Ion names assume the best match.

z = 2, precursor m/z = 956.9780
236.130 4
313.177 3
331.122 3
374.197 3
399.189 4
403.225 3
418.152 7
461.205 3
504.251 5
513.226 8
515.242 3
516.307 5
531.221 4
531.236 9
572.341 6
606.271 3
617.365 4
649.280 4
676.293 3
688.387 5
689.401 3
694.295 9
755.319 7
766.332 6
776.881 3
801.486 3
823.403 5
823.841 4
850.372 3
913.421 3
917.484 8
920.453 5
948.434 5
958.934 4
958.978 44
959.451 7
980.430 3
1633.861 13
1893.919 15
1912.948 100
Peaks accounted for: y3 = 403.225; y4 = 516.307; y5 = 617.365; y6 = 688.387; y7 = 801.486; b4 = 331.122; b5 = 418.152; b6 = 531.236; b7 = 694.295; b6-18 = 513.226; b7-18 = 676.293
Assignment: SDGASLYTTTDLATIVER - 0.99
Elemental formula: C81H133N21O32
Bond coverage: 9 of 17
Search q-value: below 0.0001

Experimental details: Protein cleavage by trypsin.